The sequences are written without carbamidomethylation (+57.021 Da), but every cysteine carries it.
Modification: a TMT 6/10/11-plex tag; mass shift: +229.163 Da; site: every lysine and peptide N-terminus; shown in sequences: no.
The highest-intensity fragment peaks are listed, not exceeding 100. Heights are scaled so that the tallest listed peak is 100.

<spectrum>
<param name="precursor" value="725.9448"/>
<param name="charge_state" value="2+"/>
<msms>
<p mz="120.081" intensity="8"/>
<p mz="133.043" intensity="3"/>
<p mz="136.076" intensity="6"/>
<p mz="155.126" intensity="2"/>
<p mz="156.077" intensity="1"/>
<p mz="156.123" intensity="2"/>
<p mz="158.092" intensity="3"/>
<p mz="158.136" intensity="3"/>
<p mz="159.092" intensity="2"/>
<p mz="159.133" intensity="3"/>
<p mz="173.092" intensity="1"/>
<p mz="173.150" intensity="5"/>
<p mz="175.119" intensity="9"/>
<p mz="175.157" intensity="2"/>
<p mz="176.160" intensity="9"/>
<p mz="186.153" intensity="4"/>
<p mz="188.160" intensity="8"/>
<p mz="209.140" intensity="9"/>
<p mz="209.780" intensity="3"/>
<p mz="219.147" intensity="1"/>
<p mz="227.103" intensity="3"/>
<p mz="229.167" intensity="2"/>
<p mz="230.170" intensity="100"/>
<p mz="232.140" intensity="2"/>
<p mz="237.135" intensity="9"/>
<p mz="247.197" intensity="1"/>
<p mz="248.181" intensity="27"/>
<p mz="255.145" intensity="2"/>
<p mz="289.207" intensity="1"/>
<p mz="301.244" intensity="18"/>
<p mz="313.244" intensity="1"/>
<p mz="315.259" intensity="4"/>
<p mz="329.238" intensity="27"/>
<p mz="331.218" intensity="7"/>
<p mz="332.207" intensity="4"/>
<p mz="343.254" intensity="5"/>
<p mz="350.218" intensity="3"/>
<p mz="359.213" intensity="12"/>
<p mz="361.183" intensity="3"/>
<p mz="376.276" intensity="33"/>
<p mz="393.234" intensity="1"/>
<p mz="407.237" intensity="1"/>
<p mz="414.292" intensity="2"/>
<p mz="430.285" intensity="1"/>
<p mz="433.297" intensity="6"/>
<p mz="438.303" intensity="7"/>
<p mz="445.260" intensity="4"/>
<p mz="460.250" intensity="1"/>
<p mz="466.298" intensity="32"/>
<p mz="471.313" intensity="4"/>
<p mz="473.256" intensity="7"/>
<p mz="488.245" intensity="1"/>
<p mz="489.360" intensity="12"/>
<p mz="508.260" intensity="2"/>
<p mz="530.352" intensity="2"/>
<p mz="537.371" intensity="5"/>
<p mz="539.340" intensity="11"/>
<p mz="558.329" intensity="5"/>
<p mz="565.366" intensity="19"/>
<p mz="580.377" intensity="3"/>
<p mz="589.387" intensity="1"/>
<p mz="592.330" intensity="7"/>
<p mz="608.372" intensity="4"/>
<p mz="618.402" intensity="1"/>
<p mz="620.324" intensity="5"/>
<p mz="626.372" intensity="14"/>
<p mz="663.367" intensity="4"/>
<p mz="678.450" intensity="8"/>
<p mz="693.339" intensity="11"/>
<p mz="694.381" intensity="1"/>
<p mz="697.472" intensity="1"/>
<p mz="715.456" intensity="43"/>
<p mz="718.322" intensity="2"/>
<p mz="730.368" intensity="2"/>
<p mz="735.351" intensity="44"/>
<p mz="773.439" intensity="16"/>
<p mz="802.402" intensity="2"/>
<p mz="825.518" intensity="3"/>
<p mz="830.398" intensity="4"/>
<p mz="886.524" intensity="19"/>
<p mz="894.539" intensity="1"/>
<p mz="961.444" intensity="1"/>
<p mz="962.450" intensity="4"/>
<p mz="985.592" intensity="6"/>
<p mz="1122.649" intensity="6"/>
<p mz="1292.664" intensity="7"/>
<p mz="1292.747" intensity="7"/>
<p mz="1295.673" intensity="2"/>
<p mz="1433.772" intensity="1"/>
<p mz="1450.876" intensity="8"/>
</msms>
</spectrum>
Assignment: VHVIFSYK
Posterior probability: 99%
Runners-up: none
Elemental formula: C65[13C]8H113N13[15N]2O15
Calculated mass: 1449.8750 Da
Precursor neutral mass: 1449.875 Da
Fragment annotation: imm(F) = 120.081; imm(Y) = 136.076; whole tag = 230.170; a1 = 301.244; b1 = 329.238; int HVI = 350.218; y1 = 376.276; a2 = 438.303; b2 = 466.298; a3 = 537.371; y2 = 539.340; b3 = 565.366; y3 = 626.372; b4 = 678.450; y4 = 773.439; b5 = 825.518; y5 = 886.524; b6-H2O = 894.539; y6 = 985.592; y7 = 1122.649; p = 1450.876

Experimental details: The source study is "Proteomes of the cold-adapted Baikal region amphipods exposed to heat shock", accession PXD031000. Digestion of the proteins employed trypsin. For these measurements the instrument was Q Exactive. Fragments with a clear isotope pattern were recalculated as singly charged ions.